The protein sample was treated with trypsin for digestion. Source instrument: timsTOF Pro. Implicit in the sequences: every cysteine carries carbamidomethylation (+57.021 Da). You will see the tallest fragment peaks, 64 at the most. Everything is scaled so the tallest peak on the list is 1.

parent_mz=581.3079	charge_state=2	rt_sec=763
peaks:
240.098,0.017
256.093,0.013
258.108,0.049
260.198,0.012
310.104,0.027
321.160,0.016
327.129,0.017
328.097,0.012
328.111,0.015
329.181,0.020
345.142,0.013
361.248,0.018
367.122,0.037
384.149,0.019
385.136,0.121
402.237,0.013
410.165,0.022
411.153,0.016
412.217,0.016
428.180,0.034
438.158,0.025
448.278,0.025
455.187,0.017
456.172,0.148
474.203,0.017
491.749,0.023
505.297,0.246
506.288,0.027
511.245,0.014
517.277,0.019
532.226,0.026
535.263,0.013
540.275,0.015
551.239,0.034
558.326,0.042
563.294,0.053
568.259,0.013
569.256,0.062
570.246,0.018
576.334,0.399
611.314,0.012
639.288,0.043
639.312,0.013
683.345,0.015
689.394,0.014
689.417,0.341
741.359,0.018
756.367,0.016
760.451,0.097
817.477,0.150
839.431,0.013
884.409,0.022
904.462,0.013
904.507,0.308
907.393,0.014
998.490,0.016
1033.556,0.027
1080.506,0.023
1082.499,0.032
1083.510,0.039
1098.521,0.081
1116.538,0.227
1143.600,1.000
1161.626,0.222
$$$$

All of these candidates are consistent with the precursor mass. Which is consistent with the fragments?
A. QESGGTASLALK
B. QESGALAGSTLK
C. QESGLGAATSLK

Which one? B, QESGALAGSTLK. Ion types: b and y; matched: 8 for A, 13 for B and 9 for C.

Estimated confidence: confident, 99%
Peak annotations:
| m/z | ion |
|---|---|
| 240.098 | b2-H2O+ |
| 258.108 | b2+ |
| 260.198 | y2+ |
| 327.129 | b3-H2O+ |
| 328.111 | b3-NH3+ |
| 329.181 | int(SGAL) |
| 345.142 | b3+ |
| 361.248 | y3+ |
| 384.149 | b4-H2O+ |
| 385.136 | b4-NH3+ |
| 448.278 | y4+ |
| 455.187 | b5-H2O+ |
| 456.172 | b5-NH3+ |
| 505.297 | y5+ |
| 517.277 | y11++ |
| 558.326 | y6-H2O+ |
| 569.256 | b6-NH3+ |
| 576.334 | y6+ |
| 639.312 | b7-H2O+ |
| 689.417 | y7+ |
| 760.451 | y8+ |
| 817.477 | y9+ |
| 884.409 | b10-H2O+ |
| 904.507 | y10+ |
| 998.490 | b11-NH3+ |
| 1033.556 | y11+ |